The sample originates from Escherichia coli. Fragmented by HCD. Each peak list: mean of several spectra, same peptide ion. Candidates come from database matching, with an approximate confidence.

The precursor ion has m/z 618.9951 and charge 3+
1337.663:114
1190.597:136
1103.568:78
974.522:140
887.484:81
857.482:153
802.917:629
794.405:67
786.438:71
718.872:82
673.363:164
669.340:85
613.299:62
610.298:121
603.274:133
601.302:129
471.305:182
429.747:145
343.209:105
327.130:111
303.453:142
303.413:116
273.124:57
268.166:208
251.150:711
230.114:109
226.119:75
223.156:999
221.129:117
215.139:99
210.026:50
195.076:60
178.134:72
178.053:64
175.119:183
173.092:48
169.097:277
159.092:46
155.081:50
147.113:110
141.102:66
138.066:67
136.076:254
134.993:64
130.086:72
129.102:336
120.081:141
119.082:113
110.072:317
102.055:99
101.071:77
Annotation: 175.119 [y1 +R]; 343.209 [y3 +PA]; 471.305 [y4 +K]; 673.363 [y6 +SD]; 786.438 [y7 +I]; 887.484 [y8 +T]; 974.522 [y9 +S]; 1103.568 [y10 +E]; 1190.597 [y11 +S]; 1337.663 [y12 +F]; 669.340 [y12++]; 718.872 [y13++ +V]; 802.917 [y15++ +PA]; 251.150 [b2 +HI]; 794.405 [y15-NH3++]; 223.156 [a2]; 141.102 [internal-PA-CO]; 169.097 [internal-PA]; 215.139 [internal-TI]; 268.166 [internal-PAV]; 102.055 [Imm-E]; 110.072 [Imm-H]; 120.081 [Imm-F]
Putative peptide: HIPAVFSESTISDKPAR
Chance of being right: 99%
PTMs: none; Elemental formula: C82H131N23O26; Calculated monoisotopic mass: 1853.9636 Da; Explained intensity: 63%; Backbone bonds with an ion: 12 of 16